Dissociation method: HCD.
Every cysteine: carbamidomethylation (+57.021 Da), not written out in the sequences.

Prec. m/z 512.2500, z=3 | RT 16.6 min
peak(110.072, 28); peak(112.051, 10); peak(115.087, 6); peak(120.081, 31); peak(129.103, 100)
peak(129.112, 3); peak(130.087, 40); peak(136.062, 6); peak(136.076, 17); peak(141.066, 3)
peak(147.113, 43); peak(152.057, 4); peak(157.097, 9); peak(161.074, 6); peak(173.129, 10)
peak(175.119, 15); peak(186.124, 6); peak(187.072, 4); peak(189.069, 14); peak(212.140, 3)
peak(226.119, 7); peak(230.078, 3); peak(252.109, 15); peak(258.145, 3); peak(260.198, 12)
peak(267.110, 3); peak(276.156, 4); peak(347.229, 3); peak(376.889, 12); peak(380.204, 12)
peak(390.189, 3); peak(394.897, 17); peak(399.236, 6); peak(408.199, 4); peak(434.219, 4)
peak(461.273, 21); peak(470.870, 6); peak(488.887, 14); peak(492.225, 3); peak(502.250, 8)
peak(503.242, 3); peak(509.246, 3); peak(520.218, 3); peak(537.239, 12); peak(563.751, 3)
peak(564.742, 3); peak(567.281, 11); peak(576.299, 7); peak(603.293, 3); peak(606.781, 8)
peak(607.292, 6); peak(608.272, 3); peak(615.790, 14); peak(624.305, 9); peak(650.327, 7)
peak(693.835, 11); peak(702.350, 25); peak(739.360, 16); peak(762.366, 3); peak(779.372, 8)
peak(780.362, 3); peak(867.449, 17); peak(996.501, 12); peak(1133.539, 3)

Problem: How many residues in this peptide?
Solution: Its length is 13 residues.

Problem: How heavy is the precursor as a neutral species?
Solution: With 1.00728 as the proton mass, (m/z − 1.00728) × 3 = 1533.728 Da.

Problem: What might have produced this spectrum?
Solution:
  MGVNHEKYDNSLK, 99%

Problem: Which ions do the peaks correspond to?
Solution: 110.072 = H immonium | 129.103 = y1-H2O | 130.087 = y1-NH3 | 136.076 = Y immonium | 147.113 = y1 | 157.097 = GV internal | 161.074 = a2 | 189.069 = b2 | 230.078 = DN internal | 252.109 = NH internal | 258.145 = EK internal | 260.198 = y2 | 267.110 = HE internal | 347.229 = y3 | 408.199 = GVNH internal | 461.273 = y4 | 509.246 = NHEK internal | 567.281 = y9 2+ | 576.299 = y5 | 615.790 = y10-NH3 2+ | 624.305 = y10 2+ | 693.835 = y12-NH3 2+ | 702.350 = y12 2+ | 739.360 = y6 | 867.449 = y7 | 996.501 = y8

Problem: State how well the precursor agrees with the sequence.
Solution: The expected m/z is 512.2488, making the error +2.3 ppm.